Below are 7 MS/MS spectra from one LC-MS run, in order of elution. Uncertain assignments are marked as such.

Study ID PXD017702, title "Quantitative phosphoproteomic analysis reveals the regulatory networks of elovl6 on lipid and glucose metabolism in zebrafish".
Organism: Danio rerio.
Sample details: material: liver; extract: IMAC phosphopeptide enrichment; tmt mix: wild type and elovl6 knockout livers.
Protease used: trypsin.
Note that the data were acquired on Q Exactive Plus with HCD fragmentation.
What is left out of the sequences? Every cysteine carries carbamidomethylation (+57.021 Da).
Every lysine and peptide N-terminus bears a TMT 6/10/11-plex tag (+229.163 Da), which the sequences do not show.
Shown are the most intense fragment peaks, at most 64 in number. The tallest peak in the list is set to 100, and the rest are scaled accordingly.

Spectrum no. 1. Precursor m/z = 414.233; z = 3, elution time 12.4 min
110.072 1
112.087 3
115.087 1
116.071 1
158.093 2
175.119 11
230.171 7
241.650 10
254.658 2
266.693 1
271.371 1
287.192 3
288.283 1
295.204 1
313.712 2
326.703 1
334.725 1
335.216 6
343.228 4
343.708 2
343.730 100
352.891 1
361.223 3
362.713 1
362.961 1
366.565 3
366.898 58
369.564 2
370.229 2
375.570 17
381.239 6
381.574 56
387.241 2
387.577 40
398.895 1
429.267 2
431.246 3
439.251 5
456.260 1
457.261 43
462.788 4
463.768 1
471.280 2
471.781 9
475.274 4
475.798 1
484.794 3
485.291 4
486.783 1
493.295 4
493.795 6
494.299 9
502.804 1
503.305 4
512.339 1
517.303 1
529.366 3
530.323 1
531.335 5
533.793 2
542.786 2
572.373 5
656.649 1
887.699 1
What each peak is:
- R-NH3 immonium, 112.087
- y1-NH3+, 158.093
- y1+, 175.119
- intact tag, 230.171
- y2++, 266.693
- b1+, 287.192
- y3++, 295.204
- y4-NH3++, 335.216
- y4++, 343.730
- b2-H2O+, 370.229
- precursor-H3PO4+++, 381.574
- b3-H3PO4+, 457.261
- int(PGK), 512.339
- b6++, 533.793
- y3-NH3+, 572.373
Candidates: {"GTS(ph)PGKR": "tentative, 60%", "GT(ph)SPGKR": "doubtful, 30%"}
Same sequence; the site is what is uncertain.
Taxon: Danio rerio

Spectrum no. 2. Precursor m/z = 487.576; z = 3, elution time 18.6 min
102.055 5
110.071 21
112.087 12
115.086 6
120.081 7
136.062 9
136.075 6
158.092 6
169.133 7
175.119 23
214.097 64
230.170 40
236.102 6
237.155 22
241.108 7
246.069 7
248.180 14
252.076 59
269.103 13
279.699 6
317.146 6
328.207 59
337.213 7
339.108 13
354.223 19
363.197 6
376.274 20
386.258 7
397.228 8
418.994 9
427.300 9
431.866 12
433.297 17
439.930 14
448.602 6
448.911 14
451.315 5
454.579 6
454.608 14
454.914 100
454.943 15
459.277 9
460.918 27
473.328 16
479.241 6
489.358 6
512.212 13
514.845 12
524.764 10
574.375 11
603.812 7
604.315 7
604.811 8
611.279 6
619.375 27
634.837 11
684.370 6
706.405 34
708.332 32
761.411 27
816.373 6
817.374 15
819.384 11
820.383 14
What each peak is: no ion series assigned
Candidates: not identified

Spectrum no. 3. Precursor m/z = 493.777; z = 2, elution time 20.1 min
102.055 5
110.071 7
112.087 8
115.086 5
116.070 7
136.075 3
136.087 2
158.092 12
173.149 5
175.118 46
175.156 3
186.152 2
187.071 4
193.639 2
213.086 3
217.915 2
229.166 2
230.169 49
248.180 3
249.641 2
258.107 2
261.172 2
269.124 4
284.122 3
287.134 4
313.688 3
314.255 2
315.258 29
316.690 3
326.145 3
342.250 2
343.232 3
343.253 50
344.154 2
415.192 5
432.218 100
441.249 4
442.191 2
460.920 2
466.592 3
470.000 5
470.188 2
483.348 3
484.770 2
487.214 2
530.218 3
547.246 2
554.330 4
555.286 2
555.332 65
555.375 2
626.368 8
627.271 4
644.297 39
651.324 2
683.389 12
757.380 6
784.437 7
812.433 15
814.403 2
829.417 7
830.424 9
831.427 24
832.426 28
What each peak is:
- E immonium, 102.055
- R-NH3 immonium, 112.087
- y1-NH3+, 158.092
- y1+, 175.118
- int(DA), 187.071
- int(PD), 213.086
- intact tag, 230.169
- int(AGE), 258.107
- int(PDA), 284.122
- y2-NH3+, 287.134
- a1+, 315.258
- b1+, 343.253
- y3-NH3+, 344.154
- y4-NH3+, 415.192
- y4+, 432.218
- int(PDAGE), 470.188
- precursor-H2O++, 484.770
- y5-NH3+, 530.218
- y5+, 547.246
- b3+, 555.332
- b4+, 626.368
- y6-NH3+, 627.271
- y6+, 644.297
- b5+, 683.389
- a6+, 784.437
- b6+, 812.433
Candidates: {"LPDAGER": "fairly confident, 95%"}
Molecular formula: C39[13C]4H72N11[15N]O14 | Matched intensity: 74% | Cleavages seen: 6 of 6 | Taxon: Danio rerio

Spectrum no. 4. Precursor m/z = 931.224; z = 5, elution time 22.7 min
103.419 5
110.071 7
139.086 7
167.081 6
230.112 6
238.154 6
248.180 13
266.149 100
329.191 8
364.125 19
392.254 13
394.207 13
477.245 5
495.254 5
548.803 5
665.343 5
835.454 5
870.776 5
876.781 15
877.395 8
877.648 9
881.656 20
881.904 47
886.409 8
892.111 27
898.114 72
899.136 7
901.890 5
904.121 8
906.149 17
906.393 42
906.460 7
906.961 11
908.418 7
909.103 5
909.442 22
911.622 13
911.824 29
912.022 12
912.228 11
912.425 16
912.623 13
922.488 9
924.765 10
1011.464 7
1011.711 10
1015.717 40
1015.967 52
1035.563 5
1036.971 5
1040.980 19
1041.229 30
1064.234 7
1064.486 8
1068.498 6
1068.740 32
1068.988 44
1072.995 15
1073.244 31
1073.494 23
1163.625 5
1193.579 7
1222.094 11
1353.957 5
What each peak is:
- H immonium, 110.071
- y5+, 665.343
- y7+, 835.454
- y16++, 906.460
- y16++ iso1, 906.961
- precursor-H3PO4^5, 911.622
- precursor-H3PO4^5 iso1, 911.824
- precursor-H3PO4^5 iso2, 912.022
- precursor-H3PO4^5 iso3, 912.228
- y8+, 922.488
- y9+, 1035.563
- y10+, 1163.625
- y21++, 1193.579
- y22++, 1222.094
Candidates: {"SPVQT(ph)PSEACSSCSPTSHGPEGYQPQGTHQQISGLHQQPR": "tentative, 45%", "S(ph)PVQTPSEACSSCSPTSHGPEGYQPQGTHQQISGLHQQPR": "doubtful, 10%"}
Same sequence; the site is what is uncertain.

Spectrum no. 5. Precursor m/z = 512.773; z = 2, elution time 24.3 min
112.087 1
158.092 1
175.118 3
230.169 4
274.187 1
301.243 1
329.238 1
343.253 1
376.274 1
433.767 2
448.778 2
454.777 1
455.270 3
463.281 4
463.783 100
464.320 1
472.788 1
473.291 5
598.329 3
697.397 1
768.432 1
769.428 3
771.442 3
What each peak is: no ion series assigned
Candidates: no confident match

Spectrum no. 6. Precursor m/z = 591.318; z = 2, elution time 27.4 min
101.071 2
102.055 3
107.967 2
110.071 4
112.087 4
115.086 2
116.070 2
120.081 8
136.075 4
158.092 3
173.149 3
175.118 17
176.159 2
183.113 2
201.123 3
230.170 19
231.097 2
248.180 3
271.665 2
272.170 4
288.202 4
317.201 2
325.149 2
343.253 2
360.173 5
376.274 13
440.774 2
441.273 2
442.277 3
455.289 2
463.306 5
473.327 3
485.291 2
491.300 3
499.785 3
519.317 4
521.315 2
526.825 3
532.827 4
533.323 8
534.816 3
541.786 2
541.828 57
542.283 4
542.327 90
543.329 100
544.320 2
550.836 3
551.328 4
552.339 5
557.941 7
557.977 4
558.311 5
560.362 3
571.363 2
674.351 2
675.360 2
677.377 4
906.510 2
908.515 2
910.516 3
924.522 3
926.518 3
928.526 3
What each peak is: no ion series assigned
Candidates: unassigned

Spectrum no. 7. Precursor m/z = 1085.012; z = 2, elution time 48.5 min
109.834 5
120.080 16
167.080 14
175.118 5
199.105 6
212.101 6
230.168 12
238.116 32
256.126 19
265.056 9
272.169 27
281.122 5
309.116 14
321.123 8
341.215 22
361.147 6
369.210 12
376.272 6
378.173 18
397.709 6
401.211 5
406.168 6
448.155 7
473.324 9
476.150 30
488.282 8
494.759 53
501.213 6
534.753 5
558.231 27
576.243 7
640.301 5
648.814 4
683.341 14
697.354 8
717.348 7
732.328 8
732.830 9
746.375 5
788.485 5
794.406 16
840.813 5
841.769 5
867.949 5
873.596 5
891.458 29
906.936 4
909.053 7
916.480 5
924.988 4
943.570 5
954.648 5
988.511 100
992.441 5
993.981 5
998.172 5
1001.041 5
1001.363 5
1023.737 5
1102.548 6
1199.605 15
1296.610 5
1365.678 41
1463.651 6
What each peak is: no ion series assigned
Candidates: unidentified